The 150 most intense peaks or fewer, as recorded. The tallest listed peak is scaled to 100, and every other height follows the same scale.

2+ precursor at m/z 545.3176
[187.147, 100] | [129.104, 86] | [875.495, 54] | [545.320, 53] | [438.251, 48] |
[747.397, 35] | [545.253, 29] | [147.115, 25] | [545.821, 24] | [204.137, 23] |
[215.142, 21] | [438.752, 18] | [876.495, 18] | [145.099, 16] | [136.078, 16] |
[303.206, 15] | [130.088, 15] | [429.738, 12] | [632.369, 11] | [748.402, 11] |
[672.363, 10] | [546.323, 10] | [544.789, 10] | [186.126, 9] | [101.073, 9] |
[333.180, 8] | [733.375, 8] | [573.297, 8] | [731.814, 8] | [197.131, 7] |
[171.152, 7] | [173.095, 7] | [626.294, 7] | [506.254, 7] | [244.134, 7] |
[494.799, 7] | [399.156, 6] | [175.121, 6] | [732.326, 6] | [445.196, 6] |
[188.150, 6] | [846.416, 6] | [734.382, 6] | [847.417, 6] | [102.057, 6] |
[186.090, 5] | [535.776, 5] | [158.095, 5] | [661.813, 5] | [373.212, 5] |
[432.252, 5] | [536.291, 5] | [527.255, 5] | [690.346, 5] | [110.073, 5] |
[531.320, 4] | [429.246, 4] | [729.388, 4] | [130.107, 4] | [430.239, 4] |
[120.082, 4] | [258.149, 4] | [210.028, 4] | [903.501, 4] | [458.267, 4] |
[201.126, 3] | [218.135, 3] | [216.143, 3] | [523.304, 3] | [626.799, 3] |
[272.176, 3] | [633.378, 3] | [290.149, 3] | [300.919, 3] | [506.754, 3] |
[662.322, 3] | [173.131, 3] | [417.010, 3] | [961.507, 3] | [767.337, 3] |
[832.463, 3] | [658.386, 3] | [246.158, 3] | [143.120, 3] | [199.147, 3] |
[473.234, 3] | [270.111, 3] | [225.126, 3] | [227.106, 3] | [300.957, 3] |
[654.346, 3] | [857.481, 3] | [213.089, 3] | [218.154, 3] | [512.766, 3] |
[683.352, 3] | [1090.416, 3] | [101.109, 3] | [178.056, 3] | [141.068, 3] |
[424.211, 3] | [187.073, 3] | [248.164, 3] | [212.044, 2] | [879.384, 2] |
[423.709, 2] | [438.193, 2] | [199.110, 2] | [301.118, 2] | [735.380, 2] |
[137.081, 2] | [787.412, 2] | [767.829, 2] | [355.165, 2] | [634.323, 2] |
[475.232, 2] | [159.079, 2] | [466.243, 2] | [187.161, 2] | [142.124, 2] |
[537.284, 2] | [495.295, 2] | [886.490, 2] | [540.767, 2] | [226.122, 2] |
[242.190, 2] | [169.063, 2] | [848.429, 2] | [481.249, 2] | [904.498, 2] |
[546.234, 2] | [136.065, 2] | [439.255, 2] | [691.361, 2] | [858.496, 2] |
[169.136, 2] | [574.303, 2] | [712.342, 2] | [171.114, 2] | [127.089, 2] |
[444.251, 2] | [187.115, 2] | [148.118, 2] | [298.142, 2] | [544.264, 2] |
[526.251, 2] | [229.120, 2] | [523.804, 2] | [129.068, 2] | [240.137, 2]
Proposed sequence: TIKDTVEVGK (confidence 99%)
Elemental formula: C47H84N12O17; Monoisotopic mass: 1088.6077 Da; Mass error: +11.8 ppm; Matched intensity: 61%; Bond coverage: 8 of 9; From protein: ABC transporter ATP-binding protein (KII88_00295, A0AB35FVX3); Protein positions: 248-257; Species: Leuconostoc gelidum; Measured neutral mass: 1088.621 Da
Assignments:
* 101.11 = imm(K)
* 102.06 = imm(E)
* 129.10 = y1-H2O
* 130.09 = y1-NH3
* 130.11 = y1-H2O iso1
* 147.12 = y1
* 148.12 = y1 iso1
* 173.13 = int(TV-CO)
* 186.13 = y2-H2O
* 187.15 = a2
* 188.15 = a2 iso1
* 197.13 = b2-H2O
* 201.13 = int(TV)
* 204.14 = y2
* 215.14 = b2
* 216.14 = b2 iso1
* 229.12 = int(VE)
* 242.19 = int(IK)
* 244.13 = int(KD)
* 303.21 = y3
* 429.25 = y8-H2O^2
* 429.74 = y8-NH3^2
* 430.24 = y8-NH3^2 iso1
* 432.25 = y4
* 438.25 = y8^2
* 438.75 = y8^2 iso1
* 439.26 = y8^2 iso2
* 444.25 = int(KDTV)
* 445.20 = int(DTVE)
* 458.27 = b4
* 531.32 = y5
* 545.32 = p^2
* 545.82 = p^2 iso1
* 546.32 = p^2 iso2
* 632.37 = y6
* 633.38 = y6 iso1
* 658.39 = b6
* 729.39 = y7-H2O
* 747.40 = y7
* 748.40 = y7 iso1
* 857.48 = y8-H2O
* 875.50 = y8
* 876.50 = y8 iso1

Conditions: Recorded for this sample: material: bacterial cells; medium: meat simulation medium; time: exponential growth phase. Enzyme: trypsin. Precursors were fragmented using HCD; instrument: Q Exactive HF-X.